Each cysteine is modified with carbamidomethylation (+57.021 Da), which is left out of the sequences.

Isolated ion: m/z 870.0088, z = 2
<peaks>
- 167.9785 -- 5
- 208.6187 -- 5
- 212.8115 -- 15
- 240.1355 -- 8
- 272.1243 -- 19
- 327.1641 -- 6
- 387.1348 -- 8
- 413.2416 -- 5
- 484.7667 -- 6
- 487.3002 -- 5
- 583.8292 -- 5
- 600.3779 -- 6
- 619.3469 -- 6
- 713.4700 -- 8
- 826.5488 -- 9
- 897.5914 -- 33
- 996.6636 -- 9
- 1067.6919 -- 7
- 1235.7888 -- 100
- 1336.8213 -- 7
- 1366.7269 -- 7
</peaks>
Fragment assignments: 240.1355: PAA internal | 272.1243: b3 | 487.3002: y4 | 600.3779: y5 | 713.4700: y6 | 826.5488: y7 | 897.5914: y8 | 996.6636: y9 | 1067.6919: y10 | 1235.7888: y12 | 1336.8213: y13
Candidate: VDGMTPAAVALLIAQIR (high)
PTMs: none
Explained intensity: 76%
Bonds covered: 10 of 16
Protein match: tRNA uridine 5-carboxymethylaminomethyl modification enzyme MnmG (mnmG, Q57AJ7)
Residues: 601-617
Neutral mass: 1738.003 Da
Order not fixed by the main ion series: V1-G3, P6-A7, A14-R17

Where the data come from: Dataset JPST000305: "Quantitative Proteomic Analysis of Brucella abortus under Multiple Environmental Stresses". The sample material stems from Brucella abortus. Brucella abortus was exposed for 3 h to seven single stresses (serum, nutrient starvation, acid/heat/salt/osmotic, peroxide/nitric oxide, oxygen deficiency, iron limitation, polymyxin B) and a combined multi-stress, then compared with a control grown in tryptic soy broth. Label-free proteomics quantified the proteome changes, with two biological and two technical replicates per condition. Sample conditions: strain: 104-M; material: cells. For digestion, trypsin was used. Analysis was carried out on Q Exactive.